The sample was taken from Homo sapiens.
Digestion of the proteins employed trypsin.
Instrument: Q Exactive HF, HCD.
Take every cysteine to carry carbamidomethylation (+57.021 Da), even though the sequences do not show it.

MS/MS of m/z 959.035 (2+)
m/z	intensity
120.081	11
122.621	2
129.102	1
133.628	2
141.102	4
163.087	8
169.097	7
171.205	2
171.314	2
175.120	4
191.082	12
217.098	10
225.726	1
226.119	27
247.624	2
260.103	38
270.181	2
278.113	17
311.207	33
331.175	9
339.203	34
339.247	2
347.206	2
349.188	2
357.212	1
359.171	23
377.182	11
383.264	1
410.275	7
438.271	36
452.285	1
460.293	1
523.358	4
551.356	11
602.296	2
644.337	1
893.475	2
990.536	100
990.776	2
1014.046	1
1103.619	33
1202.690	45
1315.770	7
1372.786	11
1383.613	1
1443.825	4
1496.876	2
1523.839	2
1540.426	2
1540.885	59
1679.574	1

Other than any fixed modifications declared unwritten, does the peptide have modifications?
Yes, it carries carbamylation on the N-terminus.

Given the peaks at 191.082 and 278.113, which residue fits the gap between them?
Gap of 87.031 observed, consistent with residue mass 87.032 for serine (S).

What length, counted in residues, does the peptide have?
18 residues in total.

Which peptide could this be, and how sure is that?
(carb)-FSVPAGIVIPSFQALTAR
Confidence: 0.90
Alternative assignments: none

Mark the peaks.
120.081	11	imm. F
122.621	2	?
129.102	1	?
133.628	2	?
141.102	4	int PA-CO
163.087	8	a1
169.097	7	int PA
171.205	2	?
171.314	2	?
175.120	4	y1
191.082	12	b1
217.098	10	?
225.726	1	?
226.119	27	int PAG
247.624	2	?
260.103	38	b2-H2O
270.181	2	int GIV
278.113	17	b2
311.207	33	?
331.175	9	?
339.203	34	int PAGI
339.247	2	?
347.206	2	y3
349.188	2	a3
357.212	1	int ALTA
359.171	23	b3-H2O
377.182	11	b3
383.264	1	int GIVI
410.275	7	?
438.271	36	int PAGIV
452.285	1	?
460.293	1	y4
523.358	4	?
551.356	11	int PAGIVI
602.296	2	b6
644.337	1	int PSFQAL
893.475	2	y8
990.536	100	y9
990.776	2	?
1014.046	1	?
1103.619	33	y10
1202.690	45	y11
1315.770	7	y12
1372.786	11	y13
1383.613	1	?
1443.825	4	y14
1496.876	2	?
1523.839	2	y15-NH3
1540.426	2	?
1540.885	59	y15
1679.574	1	?